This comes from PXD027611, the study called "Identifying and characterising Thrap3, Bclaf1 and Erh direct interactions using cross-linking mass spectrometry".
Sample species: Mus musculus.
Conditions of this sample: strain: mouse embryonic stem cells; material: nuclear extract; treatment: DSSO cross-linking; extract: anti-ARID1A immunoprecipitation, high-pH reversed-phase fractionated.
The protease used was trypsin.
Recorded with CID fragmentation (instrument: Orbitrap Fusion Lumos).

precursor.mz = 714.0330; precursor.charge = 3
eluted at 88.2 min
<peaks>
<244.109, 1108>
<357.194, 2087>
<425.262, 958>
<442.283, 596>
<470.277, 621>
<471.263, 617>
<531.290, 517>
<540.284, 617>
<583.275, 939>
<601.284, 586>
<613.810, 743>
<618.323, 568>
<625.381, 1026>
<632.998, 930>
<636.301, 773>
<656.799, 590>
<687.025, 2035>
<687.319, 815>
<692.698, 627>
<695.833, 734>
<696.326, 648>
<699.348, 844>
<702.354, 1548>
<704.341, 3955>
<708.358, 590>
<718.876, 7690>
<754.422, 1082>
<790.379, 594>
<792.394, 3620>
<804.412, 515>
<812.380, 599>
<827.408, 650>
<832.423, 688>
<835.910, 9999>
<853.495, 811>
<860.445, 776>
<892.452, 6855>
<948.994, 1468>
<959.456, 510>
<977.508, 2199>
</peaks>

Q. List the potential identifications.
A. WGLLSM[Oxidation]PIDEEVESLHLR, probability 0.99

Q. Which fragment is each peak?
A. 425.262 [y3] | 625.381 [y5] | 754.422 [y6] | 853.495 [y7] | 613.810 [y10^2] | 718.876 [y12^2] | 792.394 [y13^2] | 835.910 [y14^2] | 892.452 [y15^2] | 948.994 [y16^2] | 632.998 [y16^3] | 977.508 [y17^2] | 244.109 [b2] | 357.194 [b3] | 470.277 [b4] | 704.341 [b6] | 442.283 [a4] | 692.698 [precursor-CH4SO^3] | 708.358 [precursor-NH3^3]